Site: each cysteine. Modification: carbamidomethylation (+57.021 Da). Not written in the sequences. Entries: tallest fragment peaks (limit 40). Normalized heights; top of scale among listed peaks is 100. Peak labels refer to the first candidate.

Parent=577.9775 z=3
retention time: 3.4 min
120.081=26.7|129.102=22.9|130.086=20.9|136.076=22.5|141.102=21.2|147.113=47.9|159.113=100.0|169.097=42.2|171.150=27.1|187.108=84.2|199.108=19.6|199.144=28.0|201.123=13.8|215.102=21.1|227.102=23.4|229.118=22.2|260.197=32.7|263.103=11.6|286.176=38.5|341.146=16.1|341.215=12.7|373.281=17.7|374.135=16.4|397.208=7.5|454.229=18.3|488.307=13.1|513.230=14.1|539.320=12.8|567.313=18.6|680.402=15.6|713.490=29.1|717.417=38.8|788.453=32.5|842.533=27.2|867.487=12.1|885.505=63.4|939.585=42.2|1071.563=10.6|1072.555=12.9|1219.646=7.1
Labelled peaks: y1 at 147.113 | y2 at 260.197 | y3 at 373.281 | y4 at 488.307 | y6 at 717.417 | y7 at 788.453 | y8 at 885.505 | y10 at 1071.563 | b2 at 187.108 | b3 at 286.176 | y1-H2O at 129.102 | y1-NH3 at 130.086 | y8-H2O at 867.487 | b2-H2O at 169.097 | a2 at 159.113 | int(VV-CO) at 171.150 | int(VV) at 199.144 | int(VE-CO) at 201.123 | int(VE) at 229.118 | int(FD) at 263.103 | int(PATQD) at 513.230 | immonium F at 120.081
Peptide: SVVVEFDAPATQDLIK, very high, 99%
Modifications: none | Elemental formula: C78H126N18O26 | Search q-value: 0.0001 | From protein: COP-associated protein (copP, Q48271) | Species: Helicobacter pylori | Residues whose order the peaks leave open: S1-V2, V4-F6, D7-A8, T11-Q12

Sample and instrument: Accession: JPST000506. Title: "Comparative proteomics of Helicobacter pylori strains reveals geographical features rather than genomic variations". The sample: organism: Helicobacter pylori. Proteolysis: trypsin.